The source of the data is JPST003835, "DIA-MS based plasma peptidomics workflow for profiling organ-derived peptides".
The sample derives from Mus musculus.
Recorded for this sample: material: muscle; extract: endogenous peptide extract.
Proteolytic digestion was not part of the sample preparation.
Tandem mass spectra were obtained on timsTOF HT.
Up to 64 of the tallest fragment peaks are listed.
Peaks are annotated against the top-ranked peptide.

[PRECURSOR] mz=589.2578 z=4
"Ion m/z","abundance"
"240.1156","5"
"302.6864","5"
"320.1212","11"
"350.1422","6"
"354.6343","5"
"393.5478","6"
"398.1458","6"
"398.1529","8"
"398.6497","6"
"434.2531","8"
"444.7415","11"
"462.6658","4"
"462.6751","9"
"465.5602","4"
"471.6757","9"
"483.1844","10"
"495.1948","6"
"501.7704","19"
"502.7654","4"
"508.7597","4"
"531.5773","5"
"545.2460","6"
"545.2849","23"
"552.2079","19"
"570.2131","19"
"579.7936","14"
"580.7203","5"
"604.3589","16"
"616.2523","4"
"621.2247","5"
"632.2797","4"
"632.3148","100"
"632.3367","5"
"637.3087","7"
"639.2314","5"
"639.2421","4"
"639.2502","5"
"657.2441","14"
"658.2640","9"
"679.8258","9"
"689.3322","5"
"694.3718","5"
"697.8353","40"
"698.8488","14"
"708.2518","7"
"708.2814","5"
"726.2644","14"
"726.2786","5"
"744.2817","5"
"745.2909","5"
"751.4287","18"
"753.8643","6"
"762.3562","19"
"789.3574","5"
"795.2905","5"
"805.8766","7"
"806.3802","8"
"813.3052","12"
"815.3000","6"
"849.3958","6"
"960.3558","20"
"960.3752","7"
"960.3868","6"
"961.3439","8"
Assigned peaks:
y3 +KMR	434.2531
y5 +GL	604.3589
y5++	302.6864
y6 +F	751.4287
y7++ +H	444.7415
y9++ +GG	501.7704
y10++ +S	545.2849
y12++ +SS	632.3148
y13++ +M	697.8353
y13+++	465.5602
y14++ +E	762.3562
y15++ +S	805.8766
y16++ +S	849.3958
b4	483.1844
b5 +S	570.2131
b6 +S	657.2441
b7 +S	744.2817
b9 +SE	960.3558
y11-H2O++	579.7936
y13-NH3++	689.3322
b5-H2O	552.2079
b6-H2O	639.2421
b6-H2O++	320.1212
b7-H2O	726.2644
b8-H2O	813.3052
b9-H2O++	471.6757
b11-H2O++	580.7203
y15++ iso1	806.3802
Rank 1: HEESSSSSEMSSSGGHFGLKMR
Est. probability: 99%
Molecular formula: C94H148N30O37S2 | Theoretical neutral mass: 2353.0063 Da | Explained intensity: 67% | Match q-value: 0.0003 | From protein: Seminal vesicle secretory protein 5 (Svs5, P30933)